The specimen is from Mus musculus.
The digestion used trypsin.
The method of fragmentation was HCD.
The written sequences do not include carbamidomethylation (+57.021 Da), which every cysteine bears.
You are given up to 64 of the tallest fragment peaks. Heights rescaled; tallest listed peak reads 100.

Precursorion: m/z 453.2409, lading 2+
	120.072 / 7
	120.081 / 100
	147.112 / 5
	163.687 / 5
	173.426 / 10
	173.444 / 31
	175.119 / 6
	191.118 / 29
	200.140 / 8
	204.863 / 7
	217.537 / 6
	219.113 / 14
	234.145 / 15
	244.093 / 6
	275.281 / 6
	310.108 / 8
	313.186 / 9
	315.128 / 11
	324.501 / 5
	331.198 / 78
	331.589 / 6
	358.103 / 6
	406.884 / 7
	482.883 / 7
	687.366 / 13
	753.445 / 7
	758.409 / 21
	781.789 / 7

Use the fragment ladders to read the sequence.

Precursor: m/z 453.2409; charge: 2+; neutral mass: 904.467 Da.

y series | from C-terminus | start H2O + H+ (19.018):
y1 147.112: +128.094 = K
y2 234.145: +87.033 = S
y3 331.198: +97.053 = P
y? 687.366: +356.168 = a gap, left open
y? 758.409: +71.043 = A
Intact peptide (MH+) less the final y ion: 147.07 = F

Partial sequence: FA<356.168>PSK.

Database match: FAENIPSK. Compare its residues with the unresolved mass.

The gap of 356.168 is ENI, calculated 356.170.
Whole peptide: calculated 904.465 Da, measured 904.467.

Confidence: firm
What each peak is: 120.081: immonium F; 147.112: y_1; 191.118: a_2; 219.113: b_2; 234.145: y_2; 244.093: internal-EN; 313.186: y_3-H2O; 315.128: internal-AEN; 331.198: y_3; 687.366: y_6; 758.409: y_7